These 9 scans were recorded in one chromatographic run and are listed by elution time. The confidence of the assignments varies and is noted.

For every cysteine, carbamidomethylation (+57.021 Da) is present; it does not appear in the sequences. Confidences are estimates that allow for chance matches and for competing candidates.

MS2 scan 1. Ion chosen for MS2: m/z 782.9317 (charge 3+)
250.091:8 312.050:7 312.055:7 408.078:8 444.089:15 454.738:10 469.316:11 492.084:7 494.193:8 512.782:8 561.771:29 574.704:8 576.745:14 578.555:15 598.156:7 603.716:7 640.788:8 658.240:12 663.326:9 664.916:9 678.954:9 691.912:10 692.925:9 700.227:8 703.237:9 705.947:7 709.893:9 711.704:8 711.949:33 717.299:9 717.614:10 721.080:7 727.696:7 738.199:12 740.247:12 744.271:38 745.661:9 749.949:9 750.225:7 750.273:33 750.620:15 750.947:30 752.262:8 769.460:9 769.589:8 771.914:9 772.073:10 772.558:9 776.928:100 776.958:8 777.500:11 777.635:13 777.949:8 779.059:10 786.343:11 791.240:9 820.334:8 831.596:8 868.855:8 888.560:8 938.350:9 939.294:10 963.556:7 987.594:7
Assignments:
469.316 y_4
576.745 y_9++
640.788 y_10++
820.334 y_13++
598.156 b_9++
868.855 y_14-H2O++
408.078 b_3-H2O
939.294 b_15-H3PO4++
750.273 precursor-H3PO4+++
776.928 precursor-H2O+++
Call: EES[+79.9663]S[+79.9663]DDEDKES[+79.9663]EEEPPKK (prob. 0.25); something else (prob. 0.75)

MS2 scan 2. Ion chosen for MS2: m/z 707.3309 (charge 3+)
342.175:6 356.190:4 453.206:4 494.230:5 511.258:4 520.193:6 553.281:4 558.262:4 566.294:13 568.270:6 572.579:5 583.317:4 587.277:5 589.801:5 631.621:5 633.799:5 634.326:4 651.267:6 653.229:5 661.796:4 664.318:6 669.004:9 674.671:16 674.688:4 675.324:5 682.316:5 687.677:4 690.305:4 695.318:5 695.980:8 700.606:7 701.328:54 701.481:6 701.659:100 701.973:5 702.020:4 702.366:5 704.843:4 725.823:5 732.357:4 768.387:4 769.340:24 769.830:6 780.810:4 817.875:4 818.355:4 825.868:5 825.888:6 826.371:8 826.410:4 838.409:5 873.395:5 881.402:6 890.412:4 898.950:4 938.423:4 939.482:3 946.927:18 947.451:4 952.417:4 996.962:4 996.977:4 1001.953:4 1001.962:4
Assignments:
661.796 y_11++
725.823 y_13++
769.340 y_14++
825.868 y_15++
946.927 y_17++
631.621 y_17+++
342.175 b_3
583.317 b_5
952.417 y_8-H2O
881.402 y_16-NH3++
938.423 y_17-NH3++
453.206 b_4-NH3
566.294 b_5-NH3
732.357 b_14-NH3++
674.671 precursor-H3PO4+++
701.328 precursor-H2O+++
701.659 precursor-NH3+++
356.190 NQI internal
826.371 y_15++ M+1
Call: QVNQISGAHNTSDKQT[+79.9663]PSK (prob. 0.30); QVNQISGAHNTSDKQTPS[+79.9663]K (prob. 0.25); QVNQISGAHNTS[+79.9663]DKQTPSK (prob. 0.15); something else (prob. 0.30)
The fragments leave the site open.

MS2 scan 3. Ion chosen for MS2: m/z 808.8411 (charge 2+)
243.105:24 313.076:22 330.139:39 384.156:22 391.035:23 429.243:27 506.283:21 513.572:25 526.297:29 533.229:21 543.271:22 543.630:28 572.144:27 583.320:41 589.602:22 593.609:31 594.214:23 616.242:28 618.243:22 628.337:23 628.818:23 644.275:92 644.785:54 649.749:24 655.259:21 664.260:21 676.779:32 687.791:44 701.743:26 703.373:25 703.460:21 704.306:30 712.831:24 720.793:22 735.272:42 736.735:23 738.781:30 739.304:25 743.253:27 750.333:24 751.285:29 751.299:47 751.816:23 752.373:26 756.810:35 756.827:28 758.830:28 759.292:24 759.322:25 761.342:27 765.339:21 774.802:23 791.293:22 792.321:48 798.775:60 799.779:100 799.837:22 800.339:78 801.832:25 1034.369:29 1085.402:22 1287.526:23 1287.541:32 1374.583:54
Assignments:
429.243 y_4
526.297 y_5
583.320 y_6
1287.541 y_11
644.275 y_11++
1374.583 y_12
687.791 y_12++
751.816 y_13++
243.105 b_2
330.139 b_3
1034.369 b_8
799.837 precursor-H2O++
800.339 precursor-NH3++
Call: NQSPY[+79.9663]SNYGPPQGK (prob. 0.45); NQSPYS[+79.9663]NYGPPQGK (prob. 0.15); NQSPYSNY[+79.9663]GPPQGK (prob. 0.05); something else (prob. 0.35)
The fragments leave the site open.

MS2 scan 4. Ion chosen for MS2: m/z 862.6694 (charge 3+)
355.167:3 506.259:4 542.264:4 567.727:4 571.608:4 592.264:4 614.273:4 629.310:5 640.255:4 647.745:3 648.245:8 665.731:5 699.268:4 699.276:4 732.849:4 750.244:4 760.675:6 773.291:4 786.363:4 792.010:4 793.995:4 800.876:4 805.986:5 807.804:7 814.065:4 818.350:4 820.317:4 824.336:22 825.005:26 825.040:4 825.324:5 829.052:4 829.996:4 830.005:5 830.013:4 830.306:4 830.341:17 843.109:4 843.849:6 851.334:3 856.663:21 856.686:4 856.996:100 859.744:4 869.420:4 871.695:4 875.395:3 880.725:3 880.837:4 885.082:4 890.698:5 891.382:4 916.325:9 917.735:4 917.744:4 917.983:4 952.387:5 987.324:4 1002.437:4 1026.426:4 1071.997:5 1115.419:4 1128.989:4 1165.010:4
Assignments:
699.268 y_7
1026.426 y_10
800.876 y_15++
869.420 y_16++
807.804 b_13-NH3++
830.005 precursor-H3PO4+++
856.663 precursor-H2O+++
856.996 precursor-NH3+++
Call: QES[+79.9663]CS[+79.9663]PHHPQVLAQQGSGSS[+79.9663]PK (prob. 0.25); QES[+79.9663]CS[+79.9663]PHHPQVLAQQGSGS[+79.9663]SPK (prob. 0.05); QES[+79.9663]CS[+79.9663]PHHPQVLAQQGS[+79.9663]GSSPK (prob. 0.05); something else (prob. 0.65)
The fragments leave the site open.

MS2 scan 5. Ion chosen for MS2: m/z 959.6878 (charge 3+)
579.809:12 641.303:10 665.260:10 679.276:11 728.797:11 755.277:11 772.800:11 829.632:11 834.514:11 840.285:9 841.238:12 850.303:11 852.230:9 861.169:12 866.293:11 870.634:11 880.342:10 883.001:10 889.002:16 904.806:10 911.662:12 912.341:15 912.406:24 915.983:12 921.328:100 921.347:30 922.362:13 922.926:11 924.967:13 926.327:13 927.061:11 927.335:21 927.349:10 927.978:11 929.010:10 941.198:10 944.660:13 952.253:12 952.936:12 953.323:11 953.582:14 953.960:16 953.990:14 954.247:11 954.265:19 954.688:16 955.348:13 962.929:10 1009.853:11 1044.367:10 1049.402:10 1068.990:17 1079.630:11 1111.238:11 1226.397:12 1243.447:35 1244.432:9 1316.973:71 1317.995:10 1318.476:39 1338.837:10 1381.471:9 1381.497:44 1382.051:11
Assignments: -
Call: no reliable match

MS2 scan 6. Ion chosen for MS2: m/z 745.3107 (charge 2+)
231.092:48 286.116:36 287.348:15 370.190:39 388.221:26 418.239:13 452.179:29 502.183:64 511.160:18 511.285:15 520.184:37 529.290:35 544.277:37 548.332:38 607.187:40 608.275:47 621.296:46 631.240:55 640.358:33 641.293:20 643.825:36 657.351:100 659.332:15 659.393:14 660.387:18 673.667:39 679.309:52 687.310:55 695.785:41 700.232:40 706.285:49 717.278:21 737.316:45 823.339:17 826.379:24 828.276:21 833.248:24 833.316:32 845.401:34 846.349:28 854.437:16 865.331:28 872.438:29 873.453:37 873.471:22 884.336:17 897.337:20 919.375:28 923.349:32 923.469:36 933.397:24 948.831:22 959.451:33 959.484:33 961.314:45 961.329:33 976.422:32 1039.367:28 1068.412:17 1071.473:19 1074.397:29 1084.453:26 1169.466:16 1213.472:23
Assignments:
833.248 y_7
961.314 y_8
1074.397 y_9
529.290 b_6
657.351 b_7
872.438 b_9
959.484 b_10
520.184 y_5-H3PO4
976.422 y_9-H3PO4
1169.466 y_10-H2O
511.285 b_6-H2O
854.437 b_9-H2O
Call: SGSALLQSQSS[+79.9663]TED (prob. 0.55); SGSALLQSQSST[+79.9663]ED (prob. 0.15); SGSALLQSQS[+79.9663]STED (prob. 0.05); something else (prob. 0.25)
The fragments leave the site open.

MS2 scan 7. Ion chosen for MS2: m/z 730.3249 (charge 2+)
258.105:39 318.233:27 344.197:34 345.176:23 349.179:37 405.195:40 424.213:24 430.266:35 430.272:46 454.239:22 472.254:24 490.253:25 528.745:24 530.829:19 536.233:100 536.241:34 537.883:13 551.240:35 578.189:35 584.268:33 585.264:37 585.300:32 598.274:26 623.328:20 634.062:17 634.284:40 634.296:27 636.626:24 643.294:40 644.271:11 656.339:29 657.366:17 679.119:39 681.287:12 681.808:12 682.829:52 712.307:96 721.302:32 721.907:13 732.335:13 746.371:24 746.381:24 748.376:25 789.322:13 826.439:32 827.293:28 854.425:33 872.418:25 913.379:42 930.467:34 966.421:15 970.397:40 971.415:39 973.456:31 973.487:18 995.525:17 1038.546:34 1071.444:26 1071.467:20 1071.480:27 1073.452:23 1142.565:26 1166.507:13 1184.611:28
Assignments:
405.195 y_3
536.241 y_4
746.371 y_6
913.379 y_7
970.397 y_8
1071.444 y_9
536.233 y_9++
643.294 y_11++
490.253 b_5
872.418 y_8-H3PO4
973.456 y_9-H3PO4
1166.507 y_10-H2O
634.284 y_11-H2O++
258.105 b_3-H2O
826.439 b_9-H3PO4
Call: SSTLTGS[+79.9663]PIMEEK (prob. 0.99)
Mods: phosphorylation on S7
Precursor error: +2.7 ppm
Matched intensity: 29%
Protein match: Angiomotin (AMOT, Q4VCS5)

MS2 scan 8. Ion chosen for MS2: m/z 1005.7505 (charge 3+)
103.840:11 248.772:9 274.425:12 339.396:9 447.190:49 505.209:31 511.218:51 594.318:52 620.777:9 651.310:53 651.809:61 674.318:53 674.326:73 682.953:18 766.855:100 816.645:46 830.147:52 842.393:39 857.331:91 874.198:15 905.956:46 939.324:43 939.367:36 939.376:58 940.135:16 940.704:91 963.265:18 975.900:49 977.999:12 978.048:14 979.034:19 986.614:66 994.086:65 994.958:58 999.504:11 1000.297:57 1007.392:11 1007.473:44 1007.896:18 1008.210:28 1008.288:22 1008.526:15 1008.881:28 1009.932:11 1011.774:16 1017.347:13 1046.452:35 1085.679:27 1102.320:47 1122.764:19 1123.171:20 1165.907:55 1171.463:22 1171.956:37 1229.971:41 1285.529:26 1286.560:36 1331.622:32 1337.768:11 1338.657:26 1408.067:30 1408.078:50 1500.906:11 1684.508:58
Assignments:
1007.473 y_9
651.310 y_11++
766.855 y_13++
651.809 y_11++ M+1
Call: DFEENMN[+0.9840]RSETEACFFICGDNLSTK (prob. 0.05); DFEEN[+0.9840]MNRSETEACFFICGDNLSTK (prob. 0.05); DFEENMNRSETEACFFICGDNLSTK at M+1 (prob. 0.05); CM[+15.9949]KEDGKGYWSDWSEEASGITYEDR (prob. 0.05); something else (prob. 0.80)

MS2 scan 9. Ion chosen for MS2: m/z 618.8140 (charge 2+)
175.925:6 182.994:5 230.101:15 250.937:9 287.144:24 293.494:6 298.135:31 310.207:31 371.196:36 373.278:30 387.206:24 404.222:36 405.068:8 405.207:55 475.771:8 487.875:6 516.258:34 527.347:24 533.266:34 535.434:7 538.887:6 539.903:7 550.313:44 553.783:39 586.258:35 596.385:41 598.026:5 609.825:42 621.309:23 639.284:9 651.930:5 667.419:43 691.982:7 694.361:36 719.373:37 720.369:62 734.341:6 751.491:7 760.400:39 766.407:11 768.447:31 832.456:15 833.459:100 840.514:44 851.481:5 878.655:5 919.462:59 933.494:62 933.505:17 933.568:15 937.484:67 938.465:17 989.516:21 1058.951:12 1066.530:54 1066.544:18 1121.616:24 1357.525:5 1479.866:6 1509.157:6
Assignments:
694.361 y_6
937.484 y_9
1066.530 y_10
371.196 b_4
596.385 y_6-H3PO4
667.419 y_7-H3PO4
919.462 y_9-H2O
Call: GLEATAS[+79.9663]PGLLK (prob. 0.99)
Mods: phosphorylation on S7
Precursor error: -2.3 ppm
Matched intensity: 22%
Protein match: Sal-like protein 2 (SALL2, Q9Y467)

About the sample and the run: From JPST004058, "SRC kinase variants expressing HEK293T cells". The sample derives from Homo sapiens. Sample conditions: strain: HEK293T; material: cell lysate; extract: TiO2 phosphopeptide enrichment. Cleavage enzyme: trypsin.